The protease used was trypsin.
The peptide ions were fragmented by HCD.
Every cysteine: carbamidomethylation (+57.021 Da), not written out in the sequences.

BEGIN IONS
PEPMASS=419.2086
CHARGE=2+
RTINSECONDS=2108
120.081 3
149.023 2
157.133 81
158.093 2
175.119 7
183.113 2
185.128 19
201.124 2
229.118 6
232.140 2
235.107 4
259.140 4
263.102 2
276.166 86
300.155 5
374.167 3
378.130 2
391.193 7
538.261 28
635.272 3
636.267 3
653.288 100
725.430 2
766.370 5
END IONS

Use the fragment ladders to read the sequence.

The neutral mass of the precursor (m/z 419.2086, 2+) is 836.403 Da.

y ladder (C-terminus first), start = water + proton (19.018):
y1 175.119: +156.101 = R
y2 276.166: +101.047 = T
y3 391.193: +115.027 = tentatively D
y4 538.261: +147.068 = F
y5 653.288: +115.027 = D
y6 766.370: +113.082 = L/I
Spacing between the final y ion and MH+: 71.04 = A

The b series goes from the N-terminus, and its starting value is a proton (1.007):
b2 185.128: +184.121 = a gap that may be A + L/I (this step gives no order)
b3 300.155: +115.027 = D

That gives ALDF<gap 115.027>TR; these steps do not settle the rest. Any L could be I.

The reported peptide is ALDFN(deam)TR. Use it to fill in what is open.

115.027: N(deam), 115.027 by calculation
Calculated mass 836.403 Da; observed 836.403 Da.

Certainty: 99%
Peak annotations:
175.119 → y1
276.166 → y2
391.193 → y3
538.261 → y4
653.288 → y5
766.370 → y6
185.128 → b2
300.155 → b3
158.093 → y1-NH3
259.140 → y2-NH3
374.167 → y3-NH3
635.272 → y5-H2O
636.267 → y5-NH3
157.133 → a2
201.124 → internal LD-CO
229.118 → internal LD
235.107 → internal DF-CO
263.102 → internal DF
378.130 → internal DFN(deam)
120.081 → imm. F